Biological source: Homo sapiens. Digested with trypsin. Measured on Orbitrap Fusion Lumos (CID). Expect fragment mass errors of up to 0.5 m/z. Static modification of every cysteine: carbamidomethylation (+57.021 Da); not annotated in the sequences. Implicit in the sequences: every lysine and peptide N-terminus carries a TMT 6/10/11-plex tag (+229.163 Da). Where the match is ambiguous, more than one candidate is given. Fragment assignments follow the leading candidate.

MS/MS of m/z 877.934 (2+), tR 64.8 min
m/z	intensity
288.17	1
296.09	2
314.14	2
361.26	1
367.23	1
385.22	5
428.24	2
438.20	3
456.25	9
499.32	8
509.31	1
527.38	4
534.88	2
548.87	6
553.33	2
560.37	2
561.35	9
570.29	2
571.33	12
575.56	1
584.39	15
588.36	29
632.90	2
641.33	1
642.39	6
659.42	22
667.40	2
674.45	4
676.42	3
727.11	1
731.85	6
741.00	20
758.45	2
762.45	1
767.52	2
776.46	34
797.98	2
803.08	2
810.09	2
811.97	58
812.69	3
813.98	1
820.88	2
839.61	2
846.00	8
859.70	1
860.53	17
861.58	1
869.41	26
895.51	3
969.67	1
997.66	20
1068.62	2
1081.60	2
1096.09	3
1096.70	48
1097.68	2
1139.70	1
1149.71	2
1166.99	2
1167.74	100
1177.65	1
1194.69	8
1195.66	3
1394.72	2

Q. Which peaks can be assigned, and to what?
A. 1167.74 -> b9; 811.97 -> b14(2+); 1096.70 -> b8; 776.46 -> b13(2+); 588.36 -> y6; 659.42 -> y7; 997.66 -> b7; 741.00 -> b12(2+); 860.53 -> b6; 584.39 -> b9(2+); 571.33 -> y6-NH3; 561.35 -> b3; 499.32 -> b7(2+); 1194.69 -> y12; 642.39 -> y7-NH3; 548.87 -> b8(2+); 674.45 -> b4; 895.51 -> y9; 676.42 -> b11(2+); 1195.66 -> y12+i; 1068.62 -> a8; 758.45 -> y8; 1097.68 -> b8+i; 1149.71 -> b9-H2O; 861.58 -> b6+i

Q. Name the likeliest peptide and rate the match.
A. MAEIGEHVAPSEAAN, high

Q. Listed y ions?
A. y6, y7, y8, y9 and y12.

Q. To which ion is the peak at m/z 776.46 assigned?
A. The signal at m/z 776.46 corresponds to b13(2+), namely the first 13 residues (MAEIGEHVAPSEA), charge 2+.

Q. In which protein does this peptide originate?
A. Multifunctional protein CAD (CAD, P27708), residues 522 to 536.

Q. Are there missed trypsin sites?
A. Missed cleavages: none.